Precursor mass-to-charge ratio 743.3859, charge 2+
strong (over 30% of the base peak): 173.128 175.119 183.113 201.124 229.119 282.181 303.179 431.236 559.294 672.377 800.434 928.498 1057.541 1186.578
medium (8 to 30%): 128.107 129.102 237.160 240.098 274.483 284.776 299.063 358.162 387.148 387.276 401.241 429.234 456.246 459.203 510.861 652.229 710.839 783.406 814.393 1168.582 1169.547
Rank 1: VTVEEQQLQQQR [99%]
Formula: C61H104N20O23 | Theoretical neutral mass: 1484.7583 Da | Intensity explained: 85% | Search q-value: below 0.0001 | From protein: Mitochondrial import receptor subunit TOM22 homolog (TRIADDRAFT_53049, B3RN60) | Position in protein: 91-102 | Observed mass: 1484.757 Da
Annotation: 175.119 y1 | 303.179 y2 | 431.236 y3 | 559.294 y4 | 672.377 y5 | 800.434 y6 | 928.498 y7 | 1057.541 y8 | 1186.578 y9 | 201.124 b2 | 429.234 b4 | 814.393 b7 | 783.406 y6-NH3 | 1169.547 y9-NH3 | 183.113 b2-H2O | 282.181 b3-H2O | 173.128 a2 | 401.241 a4 | 229.119 VE internal | 358.162 VEE internal | 387.148 EEQ internal

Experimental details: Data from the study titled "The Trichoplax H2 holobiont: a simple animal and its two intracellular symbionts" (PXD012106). Sample source (organism): Trichoplax sp. H2. The peptides result from digestion with trypsin. Tandem mass spectra were obtained on Q Exactive by means of HCD fragmentation.